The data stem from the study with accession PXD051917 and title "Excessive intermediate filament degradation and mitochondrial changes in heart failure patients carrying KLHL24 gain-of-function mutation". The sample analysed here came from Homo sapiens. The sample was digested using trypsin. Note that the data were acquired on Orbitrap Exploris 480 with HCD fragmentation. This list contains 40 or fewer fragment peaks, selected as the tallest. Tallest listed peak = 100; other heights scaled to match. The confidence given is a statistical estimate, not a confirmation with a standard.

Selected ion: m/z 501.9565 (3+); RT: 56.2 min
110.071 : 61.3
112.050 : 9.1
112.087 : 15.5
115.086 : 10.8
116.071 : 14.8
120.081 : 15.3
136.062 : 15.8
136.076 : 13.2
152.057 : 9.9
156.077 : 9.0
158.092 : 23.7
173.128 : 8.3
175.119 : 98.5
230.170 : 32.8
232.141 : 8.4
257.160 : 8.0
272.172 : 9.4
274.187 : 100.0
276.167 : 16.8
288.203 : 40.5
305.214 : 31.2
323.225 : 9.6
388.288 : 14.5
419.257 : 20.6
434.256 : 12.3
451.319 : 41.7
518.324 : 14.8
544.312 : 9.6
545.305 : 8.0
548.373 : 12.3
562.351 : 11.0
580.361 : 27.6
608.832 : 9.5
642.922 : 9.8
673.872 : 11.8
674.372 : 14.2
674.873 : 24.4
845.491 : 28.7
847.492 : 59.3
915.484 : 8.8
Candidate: (tmtpro)-QRQELQELR
Match confidence: secure, 99%
Formula: C57[13C]7H111N19[15N]2O20 | Explained intensity: 27% | Bonds covered: 5 of 8 | Taxon: Homo sapiens | Observed mass: 1502.848 Da | Order not shown by the fragments: Q1-R2, Q3-L5
Annotated peaks: 175.12: y1, 288.20: y2, 545.31: y4, 915.48: y7, 544.31: b6^2+, 608.83: b7^2+, 158.09: y1-17, 112.09: imm. R-17, 305.21: whole tag